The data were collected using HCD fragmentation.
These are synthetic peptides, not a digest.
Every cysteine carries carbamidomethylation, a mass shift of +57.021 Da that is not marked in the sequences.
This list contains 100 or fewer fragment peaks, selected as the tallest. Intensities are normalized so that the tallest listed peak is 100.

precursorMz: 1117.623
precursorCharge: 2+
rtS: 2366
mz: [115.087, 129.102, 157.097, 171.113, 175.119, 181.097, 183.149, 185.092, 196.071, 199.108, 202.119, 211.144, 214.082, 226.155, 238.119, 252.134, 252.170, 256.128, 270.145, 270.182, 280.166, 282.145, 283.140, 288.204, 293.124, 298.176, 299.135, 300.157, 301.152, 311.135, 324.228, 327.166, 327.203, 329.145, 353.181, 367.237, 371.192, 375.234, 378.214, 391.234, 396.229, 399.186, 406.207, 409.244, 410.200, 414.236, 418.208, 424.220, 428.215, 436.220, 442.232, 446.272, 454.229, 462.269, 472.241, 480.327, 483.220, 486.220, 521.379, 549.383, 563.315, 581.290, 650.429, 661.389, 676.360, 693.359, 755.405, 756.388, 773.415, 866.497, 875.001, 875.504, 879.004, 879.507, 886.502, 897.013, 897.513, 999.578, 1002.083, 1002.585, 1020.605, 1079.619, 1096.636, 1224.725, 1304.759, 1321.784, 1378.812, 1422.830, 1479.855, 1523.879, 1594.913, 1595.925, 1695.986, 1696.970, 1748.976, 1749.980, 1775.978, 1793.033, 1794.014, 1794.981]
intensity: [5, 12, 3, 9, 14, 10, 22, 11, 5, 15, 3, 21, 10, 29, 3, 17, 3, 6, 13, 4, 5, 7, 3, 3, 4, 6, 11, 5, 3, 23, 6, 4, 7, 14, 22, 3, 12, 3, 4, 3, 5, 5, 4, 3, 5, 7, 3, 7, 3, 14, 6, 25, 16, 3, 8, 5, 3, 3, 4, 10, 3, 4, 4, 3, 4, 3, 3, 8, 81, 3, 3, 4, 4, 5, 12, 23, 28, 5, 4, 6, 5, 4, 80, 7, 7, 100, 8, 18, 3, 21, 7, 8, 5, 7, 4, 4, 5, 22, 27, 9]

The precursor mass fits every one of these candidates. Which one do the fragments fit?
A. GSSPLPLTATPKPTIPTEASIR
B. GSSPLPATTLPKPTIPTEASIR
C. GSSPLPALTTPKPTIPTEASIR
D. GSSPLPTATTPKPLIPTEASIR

D, GSSPLPTATTPKPLIPTEASIR. The b and y ion matches total 13 for A, 15 for B, 13 for C and 20 for D.

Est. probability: 99%
Assignments:
175.119 → y1+ +R
288.204 → y2+ +I
375.234 → y3+ +S
446.272 → y4+ +A
676.360 → y6+ +TE
773.415 → y7+ +P
886.502 → y8+ +I
999.578 → y9+ +L
1096.636 → y10+ +P
1224.725 → y11+ +K
1321.784 → y12+ +P
661.389 → y12++
1422.830 → y13+ +T
1523.879 → y14+ +T
1594.913 → y15+ +A
1793.033 → y17+ +PT
897.013 → y17++
1002.083 → y19++ +PL
329.145 → b4+
442.232 → b5+ +L
755.405 → y7-H2O+
756.388 → y7-NH3+
1079.619 → y10-NH3+
1304.759 → y12-NH3+
1775.978 → y17-NH3+
214.082 → b3-H2O+
311.135 → b4-H2O+
424.220 → b5-H2O+
693.359 → b8-H2O+
301.152 → a4+
414.236 → a5+
157.097 → int SP-CO
171.113 → int PT-CO
181.097 → int PT-H2O
183.149 → int PL-CO
185.092 → int SP
199.108 → int PT
211.144 → int PL
226.155 → int PK
252.134 → int PTA-H2O
270.145 → int PTA
280.166 → int SPL-H2O
282.145 → int TTP-H2O
298.176 → int SPL
300.157 → int TTP
324.228 → int PLI
327.203 → int TPK
371.192 → int PTAT
399.186 → int PTEA
409.244 → int PLPT
472.241 → int PTATT
486.220 → int PTEAS
897.513 → y17++ isotope
1002.585 → y19++ isotope
1595.925 → y15+ isotope